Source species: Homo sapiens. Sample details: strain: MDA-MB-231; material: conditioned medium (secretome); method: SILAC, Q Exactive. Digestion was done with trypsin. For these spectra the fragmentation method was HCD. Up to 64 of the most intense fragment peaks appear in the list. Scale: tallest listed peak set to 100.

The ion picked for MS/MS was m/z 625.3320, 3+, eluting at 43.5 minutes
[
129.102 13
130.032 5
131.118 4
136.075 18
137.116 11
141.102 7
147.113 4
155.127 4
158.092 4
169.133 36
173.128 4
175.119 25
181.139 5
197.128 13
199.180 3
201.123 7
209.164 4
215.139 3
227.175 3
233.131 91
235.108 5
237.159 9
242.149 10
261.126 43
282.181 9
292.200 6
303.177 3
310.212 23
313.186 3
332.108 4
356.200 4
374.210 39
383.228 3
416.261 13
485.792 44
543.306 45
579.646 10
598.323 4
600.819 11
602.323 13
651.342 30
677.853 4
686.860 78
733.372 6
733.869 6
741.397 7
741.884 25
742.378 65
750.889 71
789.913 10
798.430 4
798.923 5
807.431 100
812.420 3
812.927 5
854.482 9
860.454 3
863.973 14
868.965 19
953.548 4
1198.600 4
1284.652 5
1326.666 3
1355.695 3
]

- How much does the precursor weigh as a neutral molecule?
  Take the m/z, subtract 1.00728, multiply what remains by 3, and you get 1872.974 Da.

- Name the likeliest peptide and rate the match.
  1. M(ox)LLQATDDVLRGELQR | 99%

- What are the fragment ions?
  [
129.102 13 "?"
130.032 5 "?"
131.118 4 "?"
136.075 18 "?"
137.116 11 "?"
141.102 7 "?"
147.113 4 "?"
155.127 4 "?"
158.092 4 "y1-17"
169.133 36 "?"
173.128 4 "?"
175.119 25 "y1"
181.139 5 "?"
197.128 13 "b2-64"
199.180 3 "int(LL-28)"
201.123 7 "?"
209.164 4 "?"
215.139 3 "?"
227.175 3 "int(LL)"
233.131 91 "a2"
235.108 5 "?"
237.159 9 "?"
242.149 10 "int(LQ)"
261.126 43 "b2"
282.181 9 "?"
292.200 6 "?"
303.177 3 "y2"
310.212 23 "b3-64"
313.186 3 "int(LQA)"
332.108 4 "int(TDD)"
356.200 4 "b3-18"
374.210 39 "b3"
383.228 3 "?"
416.261 13 "y3"
485.792 44 "y8^2"
543.306 45 "y9^2"
579.646 10 "?"
598.323 4 "?"
600.819 11 "y10^2"
602.323 13 "y5"
651.342 30 "y11^2"
677.853 4 "y12-18^2"
686.860 78 "y12^2"
733.372 6 "?"
733.869 6 "?"
741.397 7 "y6-17"
741.884 25 "y13-18^2"
742.378 65 "y13-17^2"
750.889 71 "y13^2"
789.913 10 "?"
798.430 4 "y14-18^2"
798.923 5 "y14-17^2"
807.431 100 "y14^2"
812.420 3 "?"
812.927 5 "?"
854.482 9 "y7-17"
860.454 3 "?"
863.973 14 "y15^2"
868.965 19 "?"
953.548 4 "y8-17"
1198.600 4 "?"
1284.652 5 "y11-17"
1326.666 3 "?"
1355.695 3 "y12-17"
]